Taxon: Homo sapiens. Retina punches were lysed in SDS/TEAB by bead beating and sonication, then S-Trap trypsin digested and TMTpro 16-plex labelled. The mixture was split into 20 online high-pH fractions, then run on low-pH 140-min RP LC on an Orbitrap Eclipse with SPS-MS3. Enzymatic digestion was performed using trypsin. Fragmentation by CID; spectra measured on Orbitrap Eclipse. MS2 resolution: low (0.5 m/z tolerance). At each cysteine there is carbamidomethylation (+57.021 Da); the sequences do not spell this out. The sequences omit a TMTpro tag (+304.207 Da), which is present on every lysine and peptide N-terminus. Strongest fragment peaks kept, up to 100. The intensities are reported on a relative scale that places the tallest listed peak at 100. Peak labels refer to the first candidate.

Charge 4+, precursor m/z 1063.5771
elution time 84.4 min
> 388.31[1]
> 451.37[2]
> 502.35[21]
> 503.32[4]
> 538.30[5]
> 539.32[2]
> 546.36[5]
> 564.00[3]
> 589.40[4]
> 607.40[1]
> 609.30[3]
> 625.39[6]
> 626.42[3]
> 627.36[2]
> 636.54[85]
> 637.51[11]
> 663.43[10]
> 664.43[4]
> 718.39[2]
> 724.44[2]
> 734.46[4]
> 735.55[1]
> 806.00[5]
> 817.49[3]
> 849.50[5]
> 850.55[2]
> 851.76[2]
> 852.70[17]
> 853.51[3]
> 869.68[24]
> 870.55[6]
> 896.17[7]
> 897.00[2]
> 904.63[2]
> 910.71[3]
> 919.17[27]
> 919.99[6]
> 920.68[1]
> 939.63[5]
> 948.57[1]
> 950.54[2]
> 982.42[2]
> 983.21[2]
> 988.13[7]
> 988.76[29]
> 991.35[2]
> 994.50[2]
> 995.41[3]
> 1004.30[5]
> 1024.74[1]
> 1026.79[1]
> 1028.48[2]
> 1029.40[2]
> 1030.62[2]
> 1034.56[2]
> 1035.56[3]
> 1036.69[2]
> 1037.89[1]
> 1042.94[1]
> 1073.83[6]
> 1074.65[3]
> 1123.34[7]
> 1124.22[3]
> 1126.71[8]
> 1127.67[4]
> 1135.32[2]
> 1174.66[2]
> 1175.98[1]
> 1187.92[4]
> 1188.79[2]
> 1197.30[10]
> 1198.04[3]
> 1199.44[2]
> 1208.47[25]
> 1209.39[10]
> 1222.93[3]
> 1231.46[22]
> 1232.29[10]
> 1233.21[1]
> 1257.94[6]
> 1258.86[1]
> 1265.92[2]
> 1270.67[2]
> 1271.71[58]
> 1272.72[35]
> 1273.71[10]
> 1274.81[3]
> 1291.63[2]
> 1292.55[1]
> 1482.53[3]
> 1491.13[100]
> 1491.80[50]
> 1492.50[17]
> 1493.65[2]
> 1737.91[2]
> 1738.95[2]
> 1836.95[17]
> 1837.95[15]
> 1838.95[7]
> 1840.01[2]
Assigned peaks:
1491.13,b22++
636.54,y9++
1271.71,y9
1272.72,y9 M+1
919.17,b14++
1208.47,y17++
869.68,b13++
1231.46,b20++
1836.95,b14
852.70,y10++
1837.95,b14 M+1
663.43,y3
896.17,y11++
1123.34,b18++
625.39,b3-H2O
1257.94,y18++
1073.83,b17++
849.50,y5
546.36,b2
1004.30,y13++
939.63,y12++
734.46,y4
1187.92,b19++
664.43,y3 M+1
451.37,y1
850.55,y5 M+1
735.55,y4 M+1
Assignment: LQPFNSSEDSTNLVPLVVESSKPPEVDAPDK
ID confidence: 99%
Competing matches: none
Monoisotopic mass: 4250.2780 Da
Precursor error: +0.3 ppm
Intensity explained: 60%